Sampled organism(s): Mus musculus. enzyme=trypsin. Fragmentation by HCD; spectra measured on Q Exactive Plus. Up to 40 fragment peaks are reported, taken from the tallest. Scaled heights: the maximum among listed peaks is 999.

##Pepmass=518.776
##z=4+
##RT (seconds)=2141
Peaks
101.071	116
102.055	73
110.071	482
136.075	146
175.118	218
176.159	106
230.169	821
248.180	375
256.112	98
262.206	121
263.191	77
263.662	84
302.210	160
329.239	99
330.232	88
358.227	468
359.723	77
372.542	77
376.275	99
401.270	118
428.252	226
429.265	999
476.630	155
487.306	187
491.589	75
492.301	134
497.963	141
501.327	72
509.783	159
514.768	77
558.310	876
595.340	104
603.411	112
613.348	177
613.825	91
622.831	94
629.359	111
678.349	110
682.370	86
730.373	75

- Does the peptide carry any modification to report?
  Yes, as follows: a TMT 6/10/11-plex tag on the N-terminus and a TMT 6/10/11-plex tag on K12.

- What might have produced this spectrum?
  (+229.16)-QAPSSQEPYHDK(+229.16)AR (99%)

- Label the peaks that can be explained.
  * 175.12 = y1+
* 603.41 = y3+
* 302.21 = y3++
* 359.72 = y4++
* 428.25 = y5++
* 509.78 = y6++
* 558.31 = y7++
* 372.54 = y7+++
* 622.83 = y8++
* 730.37 = y10++
* 358.23 = b1+
* 429.27 = b2+
* 613.35 = b4+
* 613.83 = y8-H2O++
* 678.35 = y9-NH3++
* 595.34 = b4-H2O+
* 682.37 = b5-H2O+
* 330.23 = a1+
* 401.27 = a2+
* 101.07 = immonium Q
* 102.06 = immonium E
* 110.07 = immonium H
* 136.08 = immonium Y
* 230.17 = whole tag

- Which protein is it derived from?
  Lymphoid enhancer-binding factor 1 (Lef1, P27782), residues 73 to 86.

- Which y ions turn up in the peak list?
  y1, y3, y4, y5, y6, y7, y8 and y10.

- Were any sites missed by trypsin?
  1 altogether: after K12.

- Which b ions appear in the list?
  b1, b2 and b4.